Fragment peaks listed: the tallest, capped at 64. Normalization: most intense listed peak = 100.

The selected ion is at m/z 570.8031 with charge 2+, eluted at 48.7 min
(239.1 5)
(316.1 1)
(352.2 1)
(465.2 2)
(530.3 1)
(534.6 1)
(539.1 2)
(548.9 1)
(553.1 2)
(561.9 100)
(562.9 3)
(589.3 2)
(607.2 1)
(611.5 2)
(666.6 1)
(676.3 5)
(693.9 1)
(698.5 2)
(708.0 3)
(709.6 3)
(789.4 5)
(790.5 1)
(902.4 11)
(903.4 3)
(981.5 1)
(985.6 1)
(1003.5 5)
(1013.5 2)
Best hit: HTILSPWMR - 0.99
Mods: none | Molecular formula: C52H81N15O12S | Theoretical neutral mass: 1139.5910 Da | Backbone bonds with an ion: 4 of 8 | Protein match: ALK tyrosine kinase receptor (ALK, Q9UM73) | Protein positions: 331-339 | Species: Homo sapiens | Precursor neutral mass: 1139.592 Da | Order not shown by the fragments: S5-R9
Ion assignments:
y5	676.3
y6 +L	789.4
y7 +I	902.4
y8 +T	1003.5
b2 +HT	239.1
b4 +IL	465.2
precursor-18(2+)	561.9
y6+i	790.5
y7+i	903.4

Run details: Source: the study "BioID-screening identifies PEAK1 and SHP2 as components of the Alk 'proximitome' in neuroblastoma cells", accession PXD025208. The sample analysed here came from Homo sapiens. Recorded for this sample: strain: neuroblastoma cell line expressing inducible ALK-BirA*; material: cells; extract: streptavidin pull-down of biotinylated proteins. Digest: trypsin. The measurements used Orbitrap Fusion Lumos as the mass spectrometer and CID for fragmentation. Expect fragment mass errors of up to 0.5 m/z.